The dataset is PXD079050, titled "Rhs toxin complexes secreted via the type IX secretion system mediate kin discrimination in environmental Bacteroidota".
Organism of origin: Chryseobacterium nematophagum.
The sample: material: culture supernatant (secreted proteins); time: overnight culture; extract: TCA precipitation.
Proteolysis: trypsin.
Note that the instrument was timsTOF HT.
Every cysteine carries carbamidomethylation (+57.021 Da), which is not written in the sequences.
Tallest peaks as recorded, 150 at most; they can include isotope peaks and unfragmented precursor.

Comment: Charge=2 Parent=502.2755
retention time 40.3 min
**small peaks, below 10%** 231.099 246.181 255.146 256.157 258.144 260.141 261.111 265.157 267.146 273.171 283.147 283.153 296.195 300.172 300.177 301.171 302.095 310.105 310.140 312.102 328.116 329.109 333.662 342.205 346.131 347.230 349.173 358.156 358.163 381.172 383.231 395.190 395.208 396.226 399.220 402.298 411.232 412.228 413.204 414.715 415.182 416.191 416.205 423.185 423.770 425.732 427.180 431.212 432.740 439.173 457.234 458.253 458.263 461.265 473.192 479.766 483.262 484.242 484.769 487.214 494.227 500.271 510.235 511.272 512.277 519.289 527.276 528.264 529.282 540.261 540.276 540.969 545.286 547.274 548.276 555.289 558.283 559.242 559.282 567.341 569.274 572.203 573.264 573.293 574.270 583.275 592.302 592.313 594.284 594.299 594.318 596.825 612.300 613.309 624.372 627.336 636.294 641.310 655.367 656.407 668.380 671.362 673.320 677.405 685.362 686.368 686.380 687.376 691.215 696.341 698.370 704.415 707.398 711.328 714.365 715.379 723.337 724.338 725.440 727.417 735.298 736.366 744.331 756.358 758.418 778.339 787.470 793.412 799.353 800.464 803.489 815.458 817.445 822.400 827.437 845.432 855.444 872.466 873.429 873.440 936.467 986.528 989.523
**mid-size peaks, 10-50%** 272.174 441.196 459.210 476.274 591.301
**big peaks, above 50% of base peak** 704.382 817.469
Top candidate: WILDETVK (almost certain)
Molecular formula: C47H74N10O14
Calculated mass: 1002.5386 Da
Error: -2.1 ppm
Explained intensity: 50%
Bond coverage: 6 of 7
Species: Chryseobacterium nematophagum
Neutral mass: 1002.536 Da
Explained peaks:
231.099,internal ET
246.181,y2
272.174,a2
300.172,b2
342.205,internal ILD
347.230,y3
358.163,internal LDE
458.263,y4-H2O
459.210,internal LDET
476.274,y4
573.293,y5-H2O
574.270,y5-NH3
591.301,y5
592.302,y5 13C
686.368,y6-H2O
687.376,y6-H2O 13C
704.382,y6
817.469,y7